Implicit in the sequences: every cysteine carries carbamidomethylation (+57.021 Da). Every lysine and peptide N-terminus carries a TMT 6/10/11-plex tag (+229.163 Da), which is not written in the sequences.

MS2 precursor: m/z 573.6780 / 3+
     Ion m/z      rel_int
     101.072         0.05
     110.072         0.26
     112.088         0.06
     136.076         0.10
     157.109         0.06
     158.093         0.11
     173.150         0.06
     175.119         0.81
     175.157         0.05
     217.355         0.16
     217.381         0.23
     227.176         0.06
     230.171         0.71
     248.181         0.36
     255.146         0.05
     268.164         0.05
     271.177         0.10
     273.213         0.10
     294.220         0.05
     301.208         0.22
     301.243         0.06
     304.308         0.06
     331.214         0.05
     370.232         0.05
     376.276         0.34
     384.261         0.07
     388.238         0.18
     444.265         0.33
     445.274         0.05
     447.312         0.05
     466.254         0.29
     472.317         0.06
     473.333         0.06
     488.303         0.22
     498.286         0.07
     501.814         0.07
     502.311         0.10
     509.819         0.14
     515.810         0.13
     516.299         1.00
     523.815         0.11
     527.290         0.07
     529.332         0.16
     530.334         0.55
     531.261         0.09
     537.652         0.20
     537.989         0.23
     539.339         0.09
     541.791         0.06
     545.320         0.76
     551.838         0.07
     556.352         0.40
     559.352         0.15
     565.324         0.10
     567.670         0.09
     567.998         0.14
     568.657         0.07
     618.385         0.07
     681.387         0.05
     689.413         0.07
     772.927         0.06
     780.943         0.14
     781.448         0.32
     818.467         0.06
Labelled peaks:
376.28,y1
618.39,y3
689.41,y4
818.47,y5
294.22,b1²⁺
515.81,b4²⁺
567.67,precursor-H2O³⁺
568.00,precursor-NH3³⁺
101.07,imm. Q
230.17,tag ion
Peptide candidates:
* KWQEANQK, probability 0.85
* something else, probability 0.15
Molecular formula: C69[13C]12H130N17[15N]3O20; Mass error: +2.2 ppm; Explained intensity: 15%; Bonds covered: 5 of 7; Order taken from the database: W2-Q3, N6-Q7

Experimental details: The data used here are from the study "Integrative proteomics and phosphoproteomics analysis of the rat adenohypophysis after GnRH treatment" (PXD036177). This sample is of Rattus norvegicus origin. Recorded for this sample: material: adenohypophysis; multiplexed conditions: negative control and GnRH (gonadorelin) treated. The protease used was trypsin. Precursors were fragmented using HCD; instrument: Q Exactive HF.